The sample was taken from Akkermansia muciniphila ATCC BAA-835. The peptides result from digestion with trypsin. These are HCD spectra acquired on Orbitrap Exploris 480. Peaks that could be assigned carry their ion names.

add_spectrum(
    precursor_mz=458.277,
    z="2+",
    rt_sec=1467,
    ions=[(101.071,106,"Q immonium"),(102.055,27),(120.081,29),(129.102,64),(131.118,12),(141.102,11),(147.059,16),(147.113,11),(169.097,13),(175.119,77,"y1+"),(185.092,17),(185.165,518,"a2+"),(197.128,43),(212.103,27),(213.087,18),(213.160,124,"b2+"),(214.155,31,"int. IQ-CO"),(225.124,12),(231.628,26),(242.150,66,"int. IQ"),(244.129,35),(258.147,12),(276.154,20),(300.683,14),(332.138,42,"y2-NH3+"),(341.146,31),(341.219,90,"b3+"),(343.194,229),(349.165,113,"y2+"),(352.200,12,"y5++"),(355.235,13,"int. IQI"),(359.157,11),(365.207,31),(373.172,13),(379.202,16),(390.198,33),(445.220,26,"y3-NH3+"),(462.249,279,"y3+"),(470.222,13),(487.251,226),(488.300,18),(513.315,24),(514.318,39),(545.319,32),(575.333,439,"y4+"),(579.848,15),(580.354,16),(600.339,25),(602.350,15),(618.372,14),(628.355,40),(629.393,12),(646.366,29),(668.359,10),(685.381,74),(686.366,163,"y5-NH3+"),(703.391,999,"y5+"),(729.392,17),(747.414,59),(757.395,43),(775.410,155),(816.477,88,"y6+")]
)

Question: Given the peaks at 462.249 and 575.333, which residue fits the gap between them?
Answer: Observed 113.084, residue mass 113.084, matched to leucine or isoleucine (L/I).

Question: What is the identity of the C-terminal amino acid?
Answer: R = arginine.

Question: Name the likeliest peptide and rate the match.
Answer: VIQILC[Propionamide]R
Match probability: 90%

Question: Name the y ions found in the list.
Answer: y1, y2, y3, y4, y5 and y6.